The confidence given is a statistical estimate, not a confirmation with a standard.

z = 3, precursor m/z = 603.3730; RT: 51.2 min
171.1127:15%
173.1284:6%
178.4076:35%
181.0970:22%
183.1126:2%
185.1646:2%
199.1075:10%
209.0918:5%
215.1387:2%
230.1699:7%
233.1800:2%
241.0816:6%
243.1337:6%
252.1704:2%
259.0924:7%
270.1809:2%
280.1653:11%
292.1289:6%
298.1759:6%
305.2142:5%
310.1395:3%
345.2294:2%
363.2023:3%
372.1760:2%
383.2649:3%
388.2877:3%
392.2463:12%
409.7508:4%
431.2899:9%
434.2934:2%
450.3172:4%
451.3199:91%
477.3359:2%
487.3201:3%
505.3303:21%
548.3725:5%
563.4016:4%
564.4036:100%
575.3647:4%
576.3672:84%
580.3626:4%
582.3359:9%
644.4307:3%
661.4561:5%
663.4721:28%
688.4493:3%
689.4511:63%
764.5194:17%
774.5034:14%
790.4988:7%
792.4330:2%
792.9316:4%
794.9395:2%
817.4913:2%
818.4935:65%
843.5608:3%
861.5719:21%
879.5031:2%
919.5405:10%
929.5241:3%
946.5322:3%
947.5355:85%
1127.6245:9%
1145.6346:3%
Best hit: (tmtpro)-SLALEEPTVIK(tmtpro) (0.99)
Modifications: a TMTpro tag on the N-terminus and a TMTpro tag on K11 | Elemental formula: C70[13C]14H144N14[15N]4O24 | Theoretical neutral mass: 1807.0952 Da | Bonds covered: 10 of 10 | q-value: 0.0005 | Protein: Sorting nexin-5 (SNX5, Q9Y5X3) | Residues: 253-263 | Protein's organism: Homo sapiens | Peptide ends: one end was not made by the enzyme
Peak identities: y1 451.3199, y2 564.4036, y3 663.4721, y4 764.5194, y5 861.5719, y5^2+ 431.2899, b1 392.2463, b2 505.3303, b3 576.3672, b4 689.4511, b5 818.4935, b6 947.5355, b8 1145.6346, y1-NH3 434.2934, y5-H2O 843.5608, b2-H2O 487.3201, b6-H2O 929.5241, b8-H2O 1127.6245, a2 477.3359, a3 548.3725, a4 661.4561, a5 790.4988, a6 919.5405, PT-CO internal 171.1127, PT-H2O internal 181.0970, PT internal 199.1075, LE-CO internal 215.1387, EE-H2O internal 241.0816, LE internal 243.1337, EE internal 259.0924, PTV-H2O internal 280.1653, PTV internal 298.1759, LEE internal 372.1760, cleaved tag 305.2142

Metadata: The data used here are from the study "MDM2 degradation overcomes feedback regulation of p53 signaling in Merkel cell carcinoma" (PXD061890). The biological source of the sample is Homo sapiens. Protease: trypsin. Note that the data were acquired on Orbitrap Fusion Lumos with HCD fragmentation.